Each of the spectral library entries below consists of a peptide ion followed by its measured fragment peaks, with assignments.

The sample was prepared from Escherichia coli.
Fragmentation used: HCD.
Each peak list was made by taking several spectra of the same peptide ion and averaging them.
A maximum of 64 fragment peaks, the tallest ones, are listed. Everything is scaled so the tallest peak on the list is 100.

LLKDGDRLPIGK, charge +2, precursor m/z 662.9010
1. 110.072,"43"
2. 129.103,"100" "y1-H2O"
3. 130.087,"27" "y1-NH3"
4. 136.077,"14"
5. 147.114,"41" "y1"
6. 159.078,"7"
7. 175.120,"32"
8. 199.182,"40" "a2"
9. 204.136,"28" "y2"
10. 216.100,"12"
11. 226.120,"10"
12. 227.177,"14" "b2"
13. 242.188,"9"
14. 243.147,"10"
15. 254.152,"86"
16. 260.199,"8"
17. 272.162,"48"
18. 314.173,"12"
19. 357.254,"17"
20. 363.143,"11"
21. 371.232,"7"
22. 381.155,"8"
23. 385.248,"27"
24. 414.273,"11" "y4"
25. 448.261,"9"
26. 470.301,"9" "b4"
27. 471.284,"16"
28. 513.788,"29"
29. 527.827,"22"
30. 541.312,"8" "y10-NH3 2+"
31. 549.820,"48" "y10 2+"
32. 582.331,"31"
33. 582.664,"23"
34. 584.368,"13"
35. 586.316,"8"
36. 600.350,"89"
37. 606.362,"17" "y11 2+"
38. 651.315,"10"
39. 654.398,"18" "parent-NH3 2+"
40. 654.872,"22"
41. 657.686,"10"
42. 683.461,"7" "y6"
43. 692.873,"7"
44. 707.860,"19"
45. 719.406,"11"
46. 728.445,"25"
47. 734.394,"9"
48. 757.392,"15"
49. 804.461,"28"
50. 814.415,"22"
51. 825.456,"9"
52. 842.489,"89"
53. 849.538,"11"
54. 855.510,"22" "y8"
55. 855.932,"13"
56. 856.448,"10"
57. 872.990,"10"
58. 924.532,"12"
59. 941.558,"98"
60. 952.527,"8" "y9-H2O"
61. 970.538,"41" "y9"
62. 1054.644,"24"
63. 1098.628,"20" "y10"
64. 1121.674,"9" "b10"
Confidence in the match: 99%

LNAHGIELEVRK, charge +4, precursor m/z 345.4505
1. 102.056,"86" "imm E"
2. 110.072,"96" "imm H"
3. 115.088,"14"
4. 116.072,"10"
5. 120.082,"17"
6. 129.103,"43" "y1-H2O"
7. 130.051,"13"
8. 130.087,"20" "y1-NH3"
9. 141.067,"13"
10. 143.119,"37" "int(GI-CO)"
11. 147.114,"30" "y1"
12. 158.094,"31"
13. 171.114,"16" "int(GI)"
14. 175.120,"22"
15. 183.114,"18"
16. 195.089,"17" "int(HG)"
17. 197.130,"12"
18. 201.646,"28" "y3 2+"
19. 209.105,"24" "int(AH)"
20. 215.140,"14"
21. 229.156,"12"
22. 233.133,"21"
23. 249.102,"14"
24. 251.098,"37"
25. 251.152,"18"
26. 257.162,"20" "y4-H2O 2+"
27. 274.189,"32"
28. 303.216,"21" "y2"
29. 305.138,"12"
30. 322.710,"31" "y5 2+"
31. 323.148,"11" "int(NAH)"
32. 360.879,"25" "y9 3+"
33. 363.142,"10"
34. 378.227,"23" "y6-H2O 2+"
35. 380.169,"21" "int(NAHG)"
36. 384.558,"13" "y10 3+"
37. 385.219,"12" "int(EVR)"
38. 387.887,"33"
39. 402.285,"90" "y3"
40. 403.232,"23"
41. 411.223,"19"
42. 416.897,"12"
43. 422.573,"12" "y11 3+"
44. 437.217,"17" "int(HGIE)"
45. 461.289,"14"
46. 465.259,"11" "a5"
47. 472.285,"20" "y8 2+"
48. 476.767,"12"
49. 493.255,"25" "b5"
50. 508.255,"13"
51. 513.318,"22" "y4-H2O"
52. 516.317,"12"
53. 518.239,"12"
54. 531.328,"100" "y4"
55. 540.815,"29" "y9 2+"
56. 581.326,"12"
57. 588.246,"11"
58. 605.272,"13"
59. 622.297,"39"
60. 644.413,"46" "y5"
61. 735.382,"10" "b7"
62. 755.446,"12" "y6-H2O"
63. 773.456,"22" "y6"
64. 943.559,"14" "y8"
Confidence in the match: 99%

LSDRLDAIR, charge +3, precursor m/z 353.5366
1. 104.053,"2"
2. 110.072,"3"
3. 112.087,"3" "imm R-NH3"
4. 115.087,"3"
5. 116.071,"3"
6. 120.081,"14"
7. 125.107,"1"
8. 129.102,"8"
9. 130.087,"3"
10. 136.076,"20"
11. 147.113,"5"
12. 155.118,"1"
13. 156.113,"1"
14. 157.061,"2"
15. 157.134,"4" "int(AI-CO)"
16. 158.093,"7" "y1-NH3"
17. 173.129,"5" "a2"
18. 175.072,"2" "int(SD-CO)"
19. 175.119,"29" "y1"
20. 183.150,"1"
21. 185.128,"2" "int(AI)"
22. 197.129,"2"
23. 201.124,"3" "b2"
24. 203.066,"3" "int(SD)"
25. 215.139,"1"
26. 226.155,"3"
27. 244.166,"13"
28. 249.160,"9"
29. 255.109,"3"
30. 271.177,"2" "y2-NH3"
31. 288.203,"3" "y2"
32. 315.203,"3"
33. 322.187,"1"
34. 342.142,"3"
35. 359.168,"3" "int(SDR)"
36. 359.240,"21" "y3"
37. 363.716,"4" "y6-NH3 2+"
38. 372.230,"23" "y6 2+"
39. 428.287,"4"
40. 429.743,"13" "y7 2+"
41. 458.254,"2"
42. 464.257,"5" "y8-H2O 2+"
43. 464.750,"3" "y8-NH3 2+"
44. 472.251,"1" "b4"
45. 473.259,"100" "y8 2+"
46. 478.252,"2"
47. 500.247,"2" "int(DRLD)"
48. 569.342,"1" "y5-H2O"
49. 571.284,"2"
50. 587.277,"15"
51. 587.352,"8" "y5"
52. 658.316,"12"
53. 726.427,"3" "y6-NH3"
54. 743.404,"4" "a7"
55. 771.399,"6" "b7"
Confidence in the match: 99%

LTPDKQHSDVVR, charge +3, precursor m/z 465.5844
1. 101.071,"11" "imm Q"
2. 110.072,"11" "imm H"
3. 125.107,"10"
4. 129.102,"38"
5. 130.086,"8"
6. 136.076,"10"
7. 142.122,"36"
8. 143.117,"8"
9. 147.113,"13"
10. 152.107,"19"
11. 169.133,"14"
12. 171.113,"11" "int(TP-CO)"
13. 171.149,"11"
14. 173.128,"7"
15. 175.119,"30" "y1"
16. 181.097,"16" "int(TP-H2O)"
17. 183.113,"6"
18. 185.092,"7" "int(PD-CO)"
19. 187.144,"67" "a2"
20. 199.108,"5" "int(TP)"
21. 201.123,"7"
22. 209.092,"25"
23. 213.087,"14" "int(PD)"
24. 215.139,"32" "b2"
25. 226.118,"7"
26. 227.102,"5"
27. 244.129,"7" "int(DK)"
28. 280.165,"7"
29. 303.653,"6"
30. 304.160,"6"
31. 341.181,"9" "int(PDK)"
32. 356.690,"5" "y6 2+"
33. 373.208,"23"
34. 373.255,"18" "y3"
35. 375.198,"27"
36. 388.203,"17"
37. 391.197,"8"
38. 394.207,"68" "y10 3+"
39. 401.208,"5" "int(SDVV)"
40. 409.208,"6" "b4-H2O"
41. 411.714,"5" "y7-H2O 2+"
42. 412.208,"6" "y7-NH3 2+"
43. 427.889,"7" "y11 3+"
44. 451.229,"6"
45. 469.241,"12" "int(PDKQ)"
46. 484.767,"32" "y8 2+"
47. 488.282,"11" "y4"
48. 504.241,"26"
49. 516.285,"5"
50. 533.275,"6" "y9-H2O 2+"
51. 533.770,"6" "y9-NH3 2+"
52. 542.280,"35" "y9 2+"
53. 575.314,"31" "y5"
54. 581.801,"12" "y10-H2O 2+"
55. 590.806,"100" "y10 2+"
56. 605.288,"55"
57. 641.330,"9" "y11 2+"
58. 646.321,"6"
59. 704.356,"23"
60. 712.373,"45" "y6"
61. 815.388,"12"
62. 816.390,"23"
63. 823.406,"7" "y7-NH3"
64. 840.431,"21" "y7"
Confidence in the match: 99%

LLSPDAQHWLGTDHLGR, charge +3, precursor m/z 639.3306
1. 136.076,"30"
2. 141.102,"10"
3. 147.113,"14"
4. 155.118,"15"
5. 159.092,"7" "imm W"
6. 169.134,"12"
7. 173.128,"7"
8. 175.119,"11" "y1"
9. 183.113,"17"
10. 183.149,"10"
11. 187.144,"6"
12. 197.129,"14"
13. 199.108,"6"
14. 199.180,"33" "a2"
15. 200.139,"100"
16. 201.123,"10"
17. 207.113,"22"
18. 215.139,"18"
19. 227.175,"16" "b2"
20. 228.134,"21"
21. 235.107,"10"
22. 240.134,"8"
23. 243.134,"9"
24. 244.092,"18"
25. 329.181,"8"
26. 345.214,"22"
27. 357.177,"10"
28. 376.219,"8"
29. 412.254,"16"
30. 482.288,"12" "y4"
31. 534.924,"8" "y14 3+"
32. 535.266,"7" "y14 3+ 13C"
33. 556.289,"9"
34. 576.299,"14"
35. 593.305,"19"
36. 596.306,"9" "y10 2+"
37. 604.239,"8"
38. 614.313,"19"
39. 665.853,"6"
40. 667.859,"11"
41. 671.320,"11"
42. 689.384,"6"
43. 695.851,"6" "y12 2+"
44. 704.446,"12"
45. 722.836,"22"
46. 742.376,"8"
47. 746.919,"6"
48. 755.380,"18" "y7"
49. 776.416,"15"
50. 800.486,"7"
51. 801.891,"12" "y14 2+"
52. 802.394,"13" "y14 2+ 13C"
53. 822.362,"8"
54. 828.456,"6"
55. 843.440,"23"
56. 845.410,"19" "y15 2+"
57. 867.434,"10"
58. 868.464,"18" "y8"
59. 923.423,"14"
60. 1054.545,"13" "y9"
61. 1072.565,"39"
62. 1100.478,"9"
63. 1191.605,"8" "y10"
64. 1201.603,"12" "b11-NH3"
Confidence in the match: 99%